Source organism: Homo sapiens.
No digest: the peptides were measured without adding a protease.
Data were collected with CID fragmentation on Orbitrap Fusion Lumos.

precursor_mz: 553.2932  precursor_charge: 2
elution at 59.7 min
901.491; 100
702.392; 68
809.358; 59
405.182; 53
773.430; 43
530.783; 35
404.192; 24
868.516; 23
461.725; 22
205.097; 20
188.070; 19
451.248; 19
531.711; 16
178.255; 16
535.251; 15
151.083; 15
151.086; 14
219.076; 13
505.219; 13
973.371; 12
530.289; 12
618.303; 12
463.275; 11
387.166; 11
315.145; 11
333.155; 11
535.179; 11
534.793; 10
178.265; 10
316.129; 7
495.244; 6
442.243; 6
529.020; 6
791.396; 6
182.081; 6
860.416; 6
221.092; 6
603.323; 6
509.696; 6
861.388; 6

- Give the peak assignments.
  y1 at 205.097 | y2-H2O at 315.145 | y2-NH3 at 316.129 | y2 at 333.155 | y3-NH3 at 387.166 | y3 at 404.192 | b8-H2O^2 at 442.243 | b8^2 at 451.248 | b5 at 603.323 | b6 at 702.392 | b7 at 773.430 | b8 at 901.491

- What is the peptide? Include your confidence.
  FARDLVAQW
How sure: 99%
Other possibilities: -

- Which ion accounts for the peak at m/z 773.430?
  That's b7 at m/z 773.430, in other words the first 7 residues (FARDLVA), charge 1+.

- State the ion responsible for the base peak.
  Ion b8 is the peak at m/z 901.491: the first 8 residues (FARDLVAQ), charge 1+.

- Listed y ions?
  y1, y2 and y3.

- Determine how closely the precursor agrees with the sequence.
  Expected m/z 553.2931; deviation +0.2 ppm.